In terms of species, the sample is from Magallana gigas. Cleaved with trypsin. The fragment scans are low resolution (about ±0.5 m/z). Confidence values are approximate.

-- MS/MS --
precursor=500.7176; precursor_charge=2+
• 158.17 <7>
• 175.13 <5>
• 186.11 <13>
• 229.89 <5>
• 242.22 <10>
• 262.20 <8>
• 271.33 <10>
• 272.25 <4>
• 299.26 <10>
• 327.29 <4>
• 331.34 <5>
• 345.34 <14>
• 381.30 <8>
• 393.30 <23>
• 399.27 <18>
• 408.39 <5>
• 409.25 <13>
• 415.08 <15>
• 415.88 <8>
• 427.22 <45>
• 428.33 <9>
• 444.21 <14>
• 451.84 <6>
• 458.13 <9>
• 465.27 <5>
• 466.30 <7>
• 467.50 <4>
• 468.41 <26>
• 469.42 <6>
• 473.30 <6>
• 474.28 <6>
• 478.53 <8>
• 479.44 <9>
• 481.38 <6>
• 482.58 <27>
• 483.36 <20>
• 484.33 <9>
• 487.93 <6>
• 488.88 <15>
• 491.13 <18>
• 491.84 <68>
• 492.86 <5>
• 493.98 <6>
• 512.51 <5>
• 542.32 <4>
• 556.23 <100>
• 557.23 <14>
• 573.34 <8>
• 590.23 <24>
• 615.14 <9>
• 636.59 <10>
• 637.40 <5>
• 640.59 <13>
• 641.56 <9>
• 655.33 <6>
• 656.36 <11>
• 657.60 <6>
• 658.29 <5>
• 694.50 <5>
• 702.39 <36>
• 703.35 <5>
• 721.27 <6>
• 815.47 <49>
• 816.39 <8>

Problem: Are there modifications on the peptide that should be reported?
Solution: No reportable modification.

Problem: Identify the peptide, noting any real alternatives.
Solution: EDTVYMDK
ID confidence: high, 95%

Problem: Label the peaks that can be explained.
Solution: y4 (556.23) | precursor-H2O++ (491.84) | b4-H2O or y7-H2O++ (427.22) | b5-H2O (590.23) | y3 (393.30) | y4 iso1 (557.23) | y2 (262.20) | y5 (655.33) | b6-H2O (721.27)